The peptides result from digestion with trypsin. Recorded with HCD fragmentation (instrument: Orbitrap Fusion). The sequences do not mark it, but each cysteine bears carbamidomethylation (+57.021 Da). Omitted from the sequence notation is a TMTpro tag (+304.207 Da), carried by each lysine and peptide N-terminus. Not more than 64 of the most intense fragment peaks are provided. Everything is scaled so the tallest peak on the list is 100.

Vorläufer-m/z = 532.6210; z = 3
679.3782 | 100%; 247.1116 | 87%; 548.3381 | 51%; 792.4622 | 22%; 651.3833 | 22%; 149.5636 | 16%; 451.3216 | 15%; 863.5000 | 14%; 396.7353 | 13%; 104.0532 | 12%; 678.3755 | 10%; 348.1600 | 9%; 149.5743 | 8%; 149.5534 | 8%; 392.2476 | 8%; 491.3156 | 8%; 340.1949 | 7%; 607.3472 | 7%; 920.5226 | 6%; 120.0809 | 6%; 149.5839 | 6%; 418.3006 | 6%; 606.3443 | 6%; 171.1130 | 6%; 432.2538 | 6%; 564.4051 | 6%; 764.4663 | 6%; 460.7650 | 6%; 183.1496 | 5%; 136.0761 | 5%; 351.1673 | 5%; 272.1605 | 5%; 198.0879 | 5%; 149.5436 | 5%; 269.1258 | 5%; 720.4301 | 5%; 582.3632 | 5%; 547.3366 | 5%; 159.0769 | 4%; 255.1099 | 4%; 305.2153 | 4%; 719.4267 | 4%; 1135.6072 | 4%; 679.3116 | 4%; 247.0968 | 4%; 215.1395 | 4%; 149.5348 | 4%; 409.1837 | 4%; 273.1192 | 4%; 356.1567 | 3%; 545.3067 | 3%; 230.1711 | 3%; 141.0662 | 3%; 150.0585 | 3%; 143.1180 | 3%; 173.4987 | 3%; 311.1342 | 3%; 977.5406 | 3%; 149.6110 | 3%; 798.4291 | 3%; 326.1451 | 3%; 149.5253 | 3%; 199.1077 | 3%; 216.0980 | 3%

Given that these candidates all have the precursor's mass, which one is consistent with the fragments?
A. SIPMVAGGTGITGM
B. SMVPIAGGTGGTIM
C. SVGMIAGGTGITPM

(C)

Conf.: very high
Assignments:
mz,ion
104.0532,Imm-M
141.0662,int(GT-H2O)
143.1180,int(GI-CO)
150.0585,y1
159.0769,int(GT)
171.1130,int(GI)
198.0879,int(GGT-H2O)
199.1077,int(TP)
215.1395,int(IT)
216.0980,int(GGT)
247.1116,y2
272.1605,int(TGI)
273.1192,int(GGTG)
305.2153,intact tag
348.1600,y3
392.2476,b1
491.3156,b2
548.3381,b3
651.3833,a4
679.3782,b4
764.4663,a5
792.4622,b5
798.4291,prec++
863.5000,b6
920.5226,b7
977.5406,b8
1135.6072,b10